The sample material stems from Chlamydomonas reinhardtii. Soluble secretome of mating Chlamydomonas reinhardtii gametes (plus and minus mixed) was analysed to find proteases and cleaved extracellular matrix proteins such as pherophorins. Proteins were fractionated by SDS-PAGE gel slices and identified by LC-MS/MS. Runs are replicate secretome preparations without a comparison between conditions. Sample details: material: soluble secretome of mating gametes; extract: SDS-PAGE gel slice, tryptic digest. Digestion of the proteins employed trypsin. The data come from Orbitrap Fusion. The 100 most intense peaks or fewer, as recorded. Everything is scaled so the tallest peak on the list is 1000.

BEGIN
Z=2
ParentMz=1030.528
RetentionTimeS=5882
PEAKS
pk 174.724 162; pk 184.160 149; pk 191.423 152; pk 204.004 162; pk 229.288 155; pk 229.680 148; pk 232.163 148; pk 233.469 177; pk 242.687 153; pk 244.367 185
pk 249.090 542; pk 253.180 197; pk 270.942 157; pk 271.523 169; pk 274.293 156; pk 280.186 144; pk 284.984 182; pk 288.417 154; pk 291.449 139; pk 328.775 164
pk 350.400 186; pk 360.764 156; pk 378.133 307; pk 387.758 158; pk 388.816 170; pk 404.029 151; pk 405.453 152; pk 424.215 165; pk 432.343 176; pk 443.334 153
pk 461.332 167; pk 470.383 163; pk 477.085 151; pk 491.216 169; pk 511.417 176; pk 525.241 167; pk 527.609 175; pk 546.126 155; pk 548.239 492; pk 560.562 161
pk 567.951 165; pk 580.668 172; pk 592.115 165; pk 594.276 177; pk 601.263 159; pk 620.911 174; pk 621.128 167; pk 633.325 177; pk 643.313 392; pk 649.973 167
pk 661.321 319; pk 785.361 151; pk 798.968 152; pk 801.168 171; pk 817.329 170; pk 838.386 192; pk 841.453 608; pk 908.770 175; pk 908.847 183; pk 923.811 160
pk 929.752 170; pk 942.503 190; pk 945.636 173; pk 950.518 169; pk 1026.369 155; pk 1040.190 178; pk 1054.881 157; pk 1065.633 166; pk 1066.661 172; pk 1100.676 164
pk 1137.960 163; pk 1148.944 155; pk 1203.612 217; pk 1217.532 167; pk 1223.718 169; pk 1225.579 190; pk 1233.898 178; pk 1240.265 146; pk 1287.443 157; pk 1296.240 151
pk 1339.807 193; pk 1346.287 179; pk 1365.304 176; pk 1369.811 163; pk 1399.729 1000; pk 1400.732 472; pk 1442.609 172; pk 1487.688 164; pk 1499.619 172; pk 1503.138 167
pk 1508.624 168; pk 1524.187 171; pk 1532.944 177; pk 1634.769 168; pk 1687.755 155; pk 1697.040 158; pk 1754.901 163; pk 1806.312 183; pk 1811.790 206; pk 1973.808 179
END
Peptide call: M[+15.9949]TELGIPVFNTPGANANAVK, 90%
PTMs: oxidation on M1; Formula: C90H146N24O29S; Share of listed intensity explained: 26%; Cleavages seen: 8 of 19; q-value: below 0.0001; Residues whose order the peaks leave open: M1-T2, P7-V8, F9-N10, P12-K20
What each peak is:
841.453 → y9
942.503 → y10
1203.612 → y12
1399.729 → y14
249.090 → b2
378.133 → b3
491.216 → b4
548.239 → b5
661.321 → b6
643.313 → b6-H2O
633.325 → a6
525.241 → internal PGANAN
1400.732 → y14 isotope